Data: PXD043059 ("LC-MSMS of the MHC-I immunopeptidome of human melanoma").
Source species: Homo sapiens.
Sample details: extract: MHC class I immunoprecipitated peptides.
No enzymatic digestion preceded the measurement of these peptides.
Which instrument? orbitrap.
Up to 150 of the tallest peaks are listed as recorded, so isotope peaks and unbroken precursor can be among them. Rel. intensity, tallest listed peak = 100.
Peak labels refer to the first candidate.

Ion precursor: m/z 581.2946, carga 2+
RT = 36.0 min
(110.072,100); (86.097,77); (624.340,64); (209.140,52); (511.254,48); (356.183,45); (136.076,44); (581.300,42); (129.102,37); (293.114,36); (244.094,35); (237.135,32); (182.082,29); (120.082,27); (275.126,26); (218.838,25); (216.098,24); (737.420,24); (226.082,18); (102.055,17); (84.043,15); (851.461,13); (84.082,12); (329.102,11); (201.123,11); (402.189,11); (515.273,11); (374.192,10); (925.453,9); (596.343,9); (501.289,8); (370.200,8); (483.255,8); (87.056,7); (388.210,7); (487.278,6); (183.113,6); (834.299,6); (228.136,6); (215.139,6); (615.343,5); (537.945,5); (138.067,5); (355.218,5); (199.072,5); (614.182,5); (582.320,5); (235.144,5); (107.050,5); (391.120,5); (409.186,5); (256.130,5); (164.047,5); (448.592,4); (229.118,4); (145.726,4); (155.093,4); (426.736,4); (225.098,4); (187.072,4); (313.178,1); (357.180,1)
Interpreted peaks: 182.082 (y1); 925.453 (y7); 237.135 (b2); 374.192 (b3); 511.254 (b4); 256.130 (b4 2+); 624.340 (b5); 737.420 (b6); 851.461 (b7); 293.114 (y2-H2O); 356.183 (b3-H2O); 209.140 (a2); 483.255 (a4); 596.343 (a5); 216.098 (int NE-CO); 226.082 (int NE-H2O); 228.136 (int IN); 244.094 (int NE); 275.126 (int HH); 357.180 (int INE); 388.210 (int HHL); 487.278 (int VHHL); 501.289 (int HHLI); 84.043 (immonium E-H2O); 86.097 (immonium L/I); 87.056 (immonium N); 102.055 (immonium E); 110.072 (immonium H); 136.076 (immonium Y)
Rank 1: HVHHLINEY
Chance of being right: 0.99
Calculated mass: 1160.5727 Da; Mass error: +1.7 ppm; Backbone bonds with an ion: 7 of 8; From protein: Mediator of RNA polymerase II transcription subunit 7 (MED7, O43513); Location: 118-126; Taxon: Homo sapiens; Neutral mass: 1160.575 Da; Order not shown by the fragments: H1-V2